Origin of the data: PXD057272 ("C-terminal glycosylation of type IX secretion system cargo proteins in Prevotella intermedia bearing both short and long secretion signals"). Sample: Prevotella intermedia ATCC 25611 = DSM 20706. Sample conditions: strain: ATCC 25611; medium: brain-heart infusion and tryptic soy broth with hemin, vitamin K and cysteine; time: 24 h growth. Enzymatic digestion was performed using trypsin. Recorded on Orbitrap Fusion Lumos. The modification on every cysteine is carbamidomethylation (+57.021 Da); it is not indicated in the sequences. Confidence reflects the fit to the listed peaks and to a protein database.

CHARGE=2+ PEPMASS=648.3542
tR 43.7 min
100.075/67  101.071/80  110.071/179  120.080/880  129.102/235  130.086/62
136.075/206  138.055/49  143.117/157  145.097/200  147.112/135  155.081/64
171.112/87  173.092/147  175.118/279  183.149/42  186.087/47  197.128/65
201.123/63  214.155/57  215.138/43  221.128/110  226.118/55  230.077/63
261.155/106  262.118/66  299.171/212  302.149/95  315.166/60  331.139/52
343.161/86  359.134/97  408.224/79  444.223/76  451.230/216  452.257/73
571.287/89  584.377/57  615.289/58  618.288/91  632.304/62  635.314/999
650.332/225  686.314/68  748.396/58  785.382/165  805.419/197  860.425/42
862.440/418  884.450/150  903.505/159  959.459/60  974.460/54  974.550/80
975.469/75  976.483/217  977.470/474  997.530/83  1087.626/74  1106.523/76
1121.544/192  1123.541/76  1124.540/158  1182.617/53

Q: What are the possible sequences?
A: IGQLVVDYFNK, almost certain

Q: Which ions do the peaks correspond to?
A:
- y1, 147.11
- y2, 261.16
- y3, 408.22
- y4, 571.29
- y5, 686.31
- y6, 785.38
- y7, 884.45
- y8, 997.53
- y10, 1182.62
- b2, 171.11
- b3, 299.17
- y1-18, 129.10
- y1-17, 130.09
- a2, 143.12
- immonium Q, 101.07
- immonium F, 120.08
- immonium Y, 136.08

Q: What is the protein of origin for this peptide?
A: M20/M25/M40 family peptidase (PIOMA14_I_1925, A0A0T7AN73), residues 337 to 347 (shared; other genes: 6).

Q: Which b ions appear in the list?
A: b2 and b3.

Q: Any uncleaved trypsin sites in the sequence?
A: No missed cleavages.

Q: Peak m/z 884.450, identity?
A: mz=884.450; ion=y7; description=the last 7 residues (VVDYFNK), charge 1+